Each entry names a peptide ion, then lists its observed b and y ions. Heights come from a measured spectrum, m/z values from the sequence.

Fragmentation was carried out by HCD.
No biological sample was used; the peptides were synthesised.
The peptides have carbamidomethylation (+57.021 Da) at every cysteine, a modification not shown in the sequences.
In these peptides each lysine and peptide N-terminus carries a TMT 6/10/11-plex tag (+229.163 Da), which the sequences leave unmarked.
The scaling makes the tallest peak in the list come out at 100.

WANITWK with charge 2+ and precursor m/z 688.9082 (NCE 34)
1) 376.276|79 "y1+"
2) 416.250|87 "b1+"
3) 487.287|53 "b2+"
4) 562.355|59 "y2+"
5) 601.330|76 "b3+"
6) 663.403|100 "y3+"
7) 714.414|59 "b4+"
8) 776.487|28 "y4+"
9) 815.461|37 "b5+"
10) 890.530|38 "y5+"
11) 961.567|63 "y6+"
12) 1001.541|11 "b6+"

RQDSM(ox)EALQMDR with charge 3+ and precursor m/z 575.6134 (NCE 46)
1) 175.119|100 "y1+"
2) 193.639|14 "b1++"
3) 257.669|6 "b2++"
4) 290.146|7 "y2+"
5) 315.182|88 "b3++"
6) 358.698|16 "b4++"
7) 386.271|11 "b1+"
8) 421.186|15 "y3+"
9) 496.737|9 "b6++"
10) 549.245|18 "y4+"
11) 629.357|8 "b3+"
12) 662.329|21 "y5+"
13) 733.366|27 "y6+"
14) 862.409|10 "y7+"

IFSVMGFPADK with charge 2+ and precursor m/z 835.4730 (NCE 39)
1) 343.254|63 "b1+"
2) 376.276|100 "y1+"
3) 490.323|36 "b2+"
4) 491.303|21 "y2+"
5) 562.340|4 "y3+"
6) 577.355|54 "b3+"
7) 659.393|94 "y4+"
8) 676.423|36 "b4+"
9) 806.461|12 "y5+"
10) 807.464|26 "b5+"
11) 863.482|23 "y6+"
12) 864.485|40 "b6+"
13) 994.523|19 "y7+"
14) 1011.553|21 "b7+"
15) 1093.591|6 "y8+"
16) 1179.643|1 "b9+"
17) 1180.623|8 "y9+"
18) 1294.670|6 "b10+"
19) 1327.692|10 "y10+"

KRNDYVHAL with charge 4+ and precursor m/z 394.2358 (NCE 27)
1) 132.102|18 "y1+"
2) 203.139|18 "y2+"
3) 324.871|40 "b4+++"
4) 340.198|5 "y3+"
5) 379.226|25 "b5+++"
6) 412.248|65 "b6+++"
7) 429.290|1 "b3++"
8) 439.266|2 "y4+"
9) 457.935|100 "b7+++"
10) 481.614|17 "b8+++"
11) 486.803|18 "b4++"
12) 568.335|32 "b5++"
13) 602.330|3 "y5+"
14) 617.869|91 "b6++"
15) 686.398|3 "b7++"

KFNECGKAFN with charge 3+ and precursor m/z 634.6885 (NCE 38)
1) 133.061|44 "y1+"
2) 280.129|12 "y2+"
3) 294.218|100 "b1++"
4) 367.752|26 "b2++"
5) 424.773|89 "b3++"
6) 489.295|62 "b4++"
7) 569.310|39 "b5++"
8) 587.428|75 "b1+"
9) 597.821|27 "b6++"
10) 708.424|17 "y4+"
11) 765.446|41 "y5+"
12) 776.450|24 "b7++"
13) 811.968|9 "b8++"
14) 848.539|17 "b3+"
15) 925.476|26 "y6+"
16) 977.582|13 "b4+"
17) 1054.519|17 "y7+"
18) 1137.613|9 "b5+"
19) 1168.562|13 "y8+"
20) 1194.634|10 "b6+"
21) 1315.630|10 "y9+"

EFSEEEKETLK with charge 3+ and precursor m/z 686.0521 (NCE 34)
1) 359.213|96 "b1+"
2) 376.276|95 "y1+"
3) 489.360|42 "y2+"
4) 506.281|32 "b2+"
5) 538.858|100 "y5++"
6) 590.407|64 "y3+"
7) 593.313|16 "b3+"
8) 603.379|80 "y6++"
9) 667.900|66 "y7++"
10) 669.353|48 "b7++"
11) 719.450|39 "y4+"
12) 722.356|41 "b4+"
13) 732.422|22 "y8++"
14) 733.874|78 "b8++"
15) 775.938|46 "y9++"
16) 784.398|39 "b9++"
17) 840.940|33 "b10++"
18) 849.472|89 "y10++"
19) 851.398|42 "b5+"
20) 980.441|25 "b6+"

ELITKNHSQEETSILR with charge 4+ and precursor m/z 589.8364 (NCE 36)
1) 175.119|20 "y1+"
2) 288.203|6 "y2+"
3) 359.213|6 "b1+"
4) 401.287|5 "y3+"
5) 432.268|17 "b7+++"
6) 461.278|26 "b8+++"
7) 472.297|12 "b2+"
8) 488.319|14 "y4+"
9) 503.965|12 "b9+++"
10) 522.347|25 "b5++"
11) 546.979|14 "b10+++"
12) 579.368|100 "b6++"
13) 589.367|45 "y5+"
14) 589.993|12 "b11+++"
15) 600.304|3 "y10++"
16) 623.675|3 "b12+++"
17) 629.016|1 "y14+++"
18) 647.898|29 "b7++"
19) 652.686|2 "b13+++"
20) 666.711|1 "y15+++"
21) 686.429|3 "b4+"
22) 691.414|10 "b8++"
23) 718.409|29 "y6+"
24) 728.076|5 "b15+++"
25) 755.443|2 "b9++"
26) 819.964|2 "b10++"
27) 835.955|1 "y12++"
28) 847.452|40 "y7+"
29) 884.486|1 "b11++"
30) 886.479|2 "y13++"
31) 975.511|25 "y8+"
32) 1062.543|21 "y9+"
33) 1157.729|1 "b6+"
34) 1199.601|1 "y10+"